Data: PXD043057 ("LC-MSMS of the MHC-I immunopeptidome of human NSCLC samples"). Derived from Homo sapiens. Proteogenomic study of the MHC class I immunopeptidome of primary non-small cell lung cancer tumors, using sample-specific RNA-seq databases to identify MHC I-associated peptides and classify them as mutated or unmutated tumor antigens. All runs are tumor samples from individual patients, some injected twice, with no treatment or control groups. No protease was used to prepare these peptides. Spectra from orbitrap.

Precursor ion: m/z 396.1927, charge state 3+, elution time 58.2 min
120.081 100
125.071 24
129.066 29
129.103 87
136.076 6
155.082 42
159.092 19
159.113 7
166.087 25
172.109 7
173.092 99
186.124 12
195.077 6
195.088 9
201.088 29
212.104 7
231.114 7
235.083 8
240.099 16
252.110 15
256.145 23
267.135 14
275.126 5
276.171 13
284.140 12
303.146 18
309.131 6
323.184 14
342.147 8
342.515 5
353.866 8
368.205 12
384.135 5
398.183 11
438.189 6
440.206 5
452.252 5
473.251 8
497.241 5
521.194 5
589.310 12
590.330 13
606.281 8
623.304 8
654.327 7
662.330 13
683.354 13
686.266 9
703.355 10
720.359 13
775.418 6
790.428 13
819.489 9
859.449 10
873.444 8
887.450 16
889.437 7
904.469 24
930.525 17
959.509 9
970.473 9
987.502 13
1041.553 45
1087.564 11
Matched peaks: y1 +F 166.087, y2 +T 267.135, y4 +GK 452.252, y5 +H 589.310, y6 +N 703.355, y7 +W 889.437, b2 +AE 201.088, a2 173.092, internal NHG 309.131, internal HGK 323.184, internal PWN 398.183, internal WNH 438.189, internal PWNHGK 720.359, imm F 120.081, imm W 159.092
Interpretation: AEPWNHGKTF (confidence 99%)
Precursor error: -0.4 ppm; Explained intensity: 36%; Bond coverage: 7 of 9; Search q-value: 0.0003; Protein match: Immunoglobulin heavy constant alpha 1 (IGHA1, P01876); Protein positions: 193-202; Observed mass: 1185.556 Da; Order not shown by the fragments: A1-E2, G7-K8